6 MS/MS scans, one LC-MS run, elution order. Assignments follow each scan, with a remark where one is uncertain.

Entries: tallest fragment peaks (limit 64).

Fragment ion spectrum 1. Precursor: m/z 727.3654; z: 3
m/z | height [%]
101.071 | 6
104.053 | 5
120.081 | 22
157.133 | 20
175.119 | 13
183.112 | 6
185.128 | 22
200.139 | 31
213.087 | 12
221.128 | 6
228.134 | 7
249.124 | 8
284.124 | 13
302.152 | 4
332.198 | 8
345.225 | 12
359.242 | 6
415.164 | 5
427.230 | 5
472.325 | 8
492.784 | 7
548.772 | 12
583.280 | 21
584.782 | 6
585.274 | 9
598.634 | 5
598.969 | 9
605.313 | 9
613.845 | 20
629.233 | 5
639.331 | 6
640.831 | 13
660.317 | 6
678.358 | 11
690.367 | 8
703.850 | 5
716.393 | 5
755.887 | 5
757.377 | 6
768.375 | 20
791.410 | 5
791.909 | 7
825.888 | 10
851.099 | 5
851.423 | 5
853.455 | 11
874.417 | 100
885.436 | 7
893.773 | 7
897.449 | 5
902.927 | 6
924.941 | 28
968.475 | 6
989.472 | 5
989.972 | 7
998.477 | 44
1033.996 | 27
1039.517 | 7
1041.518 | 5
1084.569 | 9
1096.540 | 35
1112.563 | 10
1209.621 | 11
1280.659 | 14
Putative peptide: IAFTPDEEIGRGTDAFDVAR
Posterior probability: 90%
Calculated monoisotopic mass: 2179.0546 Da; Bond coverage: 11 of 19; Protein: Peptidase T (pepT, B2UNN9)
Ion assignments:
y16^2+ 874.417
y18^2+ 998.477
y17^2+ 924.941
y19^2+ 1033.996
immonium F 120.081
b2 185.128
y14^2+ 768.375
a2 157.133
y1 175.119
internal-PD 213.087
y3 345.225
y6 678.358
y15^2+ 825.888
internal-FT 249.124
b3 332.198
y18-17^2+ 989.972
internal-FT-28 221.128
y12^2+ 639.331
y13^2+ 703.850
y18-18^2+ 989.472
Probably mixed in: NLQGIRNMGGAPDAMVAIGADHEDIAIR (4+), giving b2 228.134, y3 359.242, y4 472.325, y6 716.393, y7 853.455, y8 968.475, y9 1039.517, y10 1096.540, b11 1112.563, b12 1209.621, y12 1280.659

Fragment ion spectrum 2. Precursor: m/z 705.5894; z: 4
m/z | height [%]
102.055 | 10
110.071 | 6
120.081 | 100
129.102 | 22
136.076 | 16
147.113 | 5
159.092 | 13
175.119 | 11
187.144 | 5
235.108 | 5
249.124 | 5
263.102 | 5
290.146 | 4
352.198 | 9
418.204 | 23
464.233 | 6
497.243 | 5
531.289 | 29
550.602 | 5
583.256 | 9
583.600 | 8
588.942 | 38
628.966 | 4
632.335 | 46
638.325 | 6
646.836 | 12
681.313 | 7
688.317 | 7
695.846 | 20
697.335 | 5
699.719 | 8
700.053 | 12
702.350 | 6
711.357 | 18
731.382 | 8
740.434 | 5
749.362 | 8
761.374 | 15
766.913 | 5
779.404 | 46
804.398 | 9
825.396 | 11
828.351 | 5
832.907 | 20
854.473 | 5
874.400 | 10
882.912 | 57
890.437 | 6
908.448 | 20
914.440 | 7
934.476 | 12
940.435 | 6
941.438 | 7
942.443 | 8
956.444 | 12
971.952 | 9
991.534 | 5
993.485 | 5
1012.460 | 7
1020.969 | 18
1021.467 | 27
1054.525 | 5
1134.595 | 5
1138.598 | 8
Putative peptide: IREVLENHFHDMQDFEFTIQDR
Posterior probability: 99%
Calculated monoisotopic mass: 2818.3133 Da; Bond coverage: 15 of 21; Protein: Pyruvate, phosphate dikinase (Amuc_1974, B2UNS1)
Ion assignments:
immonium F 120.081
b14^2+ 882.912
y5 632.335
y6 779.404
b14^3+ 588.942
y4 531.289
b16^2+ isotope 1021.467
y3 418.204
y7 908.448
b11^2+ 695.846
b16^2+ 1020.969
b12^2+ 761.374
b15^2+ 956.444
b13^2+ 825.396
y1 175.119
b14-17^2+ 874.400
immonium E 102.055
b9 1138.598
b16-17^2+ 1012.460
y7-18 890.437
immonium H 110.071
b11^3+ 464.233
b6 740.434
internal-DF-28 235.108
b8 991.534
internal-FT 249.124
internal-DF 263.102
b7 854.473
b13^3+ 550.602
y2 290.146

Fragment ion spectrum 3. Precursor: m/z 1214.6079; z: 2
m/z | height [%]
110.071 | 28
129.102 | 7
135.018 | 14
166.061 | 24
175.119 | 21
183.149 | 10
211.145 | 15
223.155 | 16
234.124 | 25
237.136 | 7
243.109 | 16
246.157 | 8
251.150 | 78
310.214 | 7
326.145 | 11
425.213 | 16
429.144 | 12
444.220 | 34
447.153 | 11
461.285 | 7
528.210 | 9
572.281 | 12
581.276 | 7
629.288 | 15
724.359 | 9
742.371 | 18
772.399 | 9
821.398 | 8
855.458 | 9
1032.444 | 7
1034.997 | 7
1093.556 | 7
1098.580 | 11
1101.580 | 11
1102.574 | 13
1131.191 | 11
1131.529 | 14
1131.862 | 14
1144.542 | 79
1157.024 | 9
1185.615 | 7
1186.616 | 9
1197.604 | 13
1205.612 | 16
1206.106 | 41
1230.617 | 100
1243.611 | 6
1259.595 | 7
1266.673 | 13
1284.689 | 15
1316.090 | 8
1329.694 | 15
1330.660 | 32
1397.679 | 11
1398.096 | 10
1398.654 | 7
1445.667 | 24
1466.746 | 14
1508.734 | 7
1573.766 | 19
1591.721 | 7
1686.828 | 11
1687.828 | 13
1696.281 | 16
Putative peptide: NQTVADIIKDSVPSGMSIQPGDR
Posterior probability: 99%
Calculated monoisotopic mass: 2427.2064 Da; Bond coverage: 12 of 22; Protein: Uncharacterized protein (Amuc_1230, B2URH0)
Ion assignments:
y11 1144.542
precursor-17^2+ 1206.106
y4 444.220
y13 1330.660
y14 1445.667
y1 175.119
y15 1573.766
b7 742.371
b2 243.109
precursor-18^2+ 1205.612
b4-18 425.213
b6 629.288
b12 1284.689
b12-18 1266.673
y16 isotope 1687.828
y5 572.281
y16 1686.828
b10 1098.580
b3-18 326.145
y7 772.399
b11 isotope 1186.616
b8 855.458
b7-18 724.359
b11 1185.615
y21^2+ 1093.556
y12 1243.611

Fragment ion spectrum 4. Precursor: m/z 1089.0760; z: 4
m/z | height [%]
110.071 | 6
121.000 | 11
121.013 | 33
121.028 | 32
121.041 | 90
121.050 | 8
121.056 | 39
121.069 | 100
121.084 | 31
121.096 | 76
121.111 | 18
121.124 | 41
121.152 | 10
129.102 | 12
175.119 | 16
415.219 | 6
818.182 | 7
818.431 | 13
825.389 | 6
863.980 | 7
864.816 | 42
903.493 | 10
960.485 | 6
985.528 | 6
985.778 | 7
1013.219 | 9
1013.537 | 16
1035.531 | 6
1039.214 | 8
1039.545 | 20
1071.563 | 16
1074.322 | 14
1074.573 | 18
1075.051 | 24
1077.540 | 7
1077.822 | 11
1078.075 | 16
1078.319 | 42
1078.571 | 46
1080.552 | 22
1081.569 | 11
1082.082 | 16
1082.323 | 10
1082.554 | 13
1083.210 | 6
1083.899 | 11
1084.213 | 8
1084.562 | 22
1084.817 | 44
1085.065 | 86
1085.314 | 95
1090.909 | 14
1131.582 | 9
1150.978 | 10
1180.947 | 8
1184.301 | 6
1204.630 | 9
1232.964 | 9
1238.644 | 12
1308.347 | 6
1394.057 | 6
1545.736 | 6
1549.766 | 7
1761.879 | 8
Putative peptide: TLAEILSGAIDRNYEDSVVFGREGLVGPRPAKEIGMHSLR
Posterior probability: 60%
Ion assignments:
precursor-17^4+ 2nd isotope 1085.314
precursor-17^4+ isotope 1085.065
precursor-17^4+ 1084.817
y24^3+ 864.816
precursor-18^4+ 1084.562
b29^3+ isotope 1039.545
b30^3+ 1071.563
y1 175.119
b16 1761.879
b33^3+ 1180.947
b29^3+ 1039.214
b4 415.219
immonium H 110.071

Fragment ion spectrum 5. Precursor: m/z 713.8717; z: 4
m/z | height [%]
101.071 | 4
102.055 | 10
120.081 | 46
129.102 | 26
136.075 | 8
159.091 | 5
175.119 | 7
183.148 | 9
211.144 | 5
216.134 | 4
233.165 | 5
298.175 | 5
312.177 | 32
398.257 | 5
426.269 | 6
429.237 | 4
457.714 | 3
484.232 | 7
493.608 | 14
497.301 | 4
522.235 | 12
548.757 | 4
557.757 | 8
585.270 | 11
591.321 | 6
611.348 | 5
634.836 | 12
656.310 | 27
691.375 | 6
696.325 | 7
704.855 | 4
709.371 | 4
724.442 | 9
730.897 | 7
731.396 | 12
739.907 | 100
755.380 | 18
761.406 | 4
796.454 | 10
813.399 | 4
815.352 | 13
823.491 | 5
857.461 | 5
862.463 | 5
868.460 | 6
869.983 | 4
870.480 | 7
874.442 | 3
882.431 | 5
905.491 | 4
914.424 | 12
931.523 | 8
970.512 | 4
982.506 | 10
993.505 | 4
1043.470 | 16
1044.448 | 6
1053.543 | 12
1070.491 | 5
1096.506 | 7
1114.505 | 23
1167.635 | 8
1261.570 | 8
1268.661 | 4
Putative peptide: TPVWSDEVEAFIPISKANIVATGDHR
Posterior probability: 98%
Calculated monoisotopic mass: 2851.4505 Da; Bond coverage: 20 of 25; Protein: Dihydrolipoamide acetyltransferase component of pyruvate dehydrogenase complex (Amuc_0885, B2UQI3)
Ion assignments:
y14^2+ 739.907
immonium F 120.081
y2 312.177
y6 656.310
b10 1114.505
y7 755.380
b9 1043.470
y14^3+ 493.608
b7 815.352
b8 914.424
y14-17^2+ 731.396
y10 1053.543
y12^2+ 634.836
y5 585.270
immonium E 102.055
y9 982.506
y15^2+ 796.454
internal-IP-28 183.148
b11 1261.570
y4 484.232
b10-18 1096.506
y16^2+ isotope 870.480
y1 175.119
y14-18^2+ 730.897
y8 868.460
internal-PISK 426.269
y11^2+ 591.321
y13^2+ 691.375
internal-PISKAN 611.348
immonium W 159.091
b3 298.175
internal-IP 211.144
y17^2+ 905.491
internal-SK 216.134
y16^2+ 869.983
y12 1268.661
y21^3+ 761.406
precursor-18^4+ 709.371

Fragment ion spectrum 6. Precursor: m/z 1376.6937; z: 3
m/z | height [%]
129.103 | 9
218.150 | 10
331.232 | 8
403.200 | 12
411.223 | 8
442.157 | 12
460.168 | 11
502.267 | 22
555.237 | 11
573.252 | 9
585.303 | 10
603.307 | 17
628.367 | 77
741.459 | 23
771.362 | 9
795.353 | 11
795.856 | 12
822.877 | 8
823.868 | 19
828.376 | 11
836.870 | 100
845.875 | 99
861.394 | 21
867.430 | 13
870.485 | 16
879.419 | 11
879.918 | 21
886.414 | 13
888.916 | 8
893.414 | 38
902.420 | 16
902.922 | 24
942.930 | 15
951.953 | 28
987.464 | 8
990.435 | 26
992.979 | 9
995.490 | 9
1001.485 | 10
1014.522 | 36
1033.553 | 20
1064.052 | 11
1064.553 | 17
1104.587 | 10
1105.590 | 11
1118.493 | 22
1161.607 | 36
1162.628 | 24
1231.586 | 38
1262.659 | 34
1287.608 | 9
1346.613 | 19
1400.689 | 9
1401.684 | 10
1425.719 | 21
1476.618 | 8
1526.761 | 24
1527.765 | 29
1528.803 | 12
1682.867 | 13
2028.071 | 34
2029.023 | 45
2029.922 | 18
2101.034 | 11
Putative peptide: MDVDRMLEQIDENTIVVVPTFGVTYTGAYELPAEIAK
Posterior probability: 99%
Calculated monoisotopic mass: 4127.0483 Da; Bond coverage: 23 of 36; Protein: Glutamate decarboxylase (Amuc_0372, B2UN99)
Ion assignments:
b14-18^2+ 836.870
b14^2+ 845.875
y6 628.367
b10 1231.586
b15-18^2+ 893.414
y11 1161.607
y19^2+ 1014.522
y19 2028.071
y12 1262.659
y14 isotope 1527.765
b16^2+ 951.953
b8 990.435
y14 1526.761
b15^2+ isotope 902.922
y7 741.459
internal-PTFGV 502.267
b9 1118.493
y13 1425.719
b7 861.394
y9 1033.553
b11 1346.613
y20^2+ isotope 1064.553
y8 870.485
b15^2+ 902.420
b16-18^2+ 942.930
y16 1682.867
b13^2+ isotope 795.856
internal-PTFG 403.200
y20^2+ 1064.052
b13^2+ 795.353
y10 isotope 1105.590
internal-DENT 460.168
b18 2101.034
y10 1104.587
b17^2+ 1001.485
y2 218.150
b17-17^2+ 992.979
y1-18 129.103
y3 331.232
internal-ELPA 411.223

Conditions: The sample derives from Akkermansia muciniphila ATCC BAA-835. Sample conditions: strain: MucT (ATCC BAA-835); material: cells; medium: basal medium; treatment: vehicle control; time: 21 h. Protease for the digest: trypsin. Fragmentation was carried out by HCD, with Orbitrap Exploris 480 as the instrument.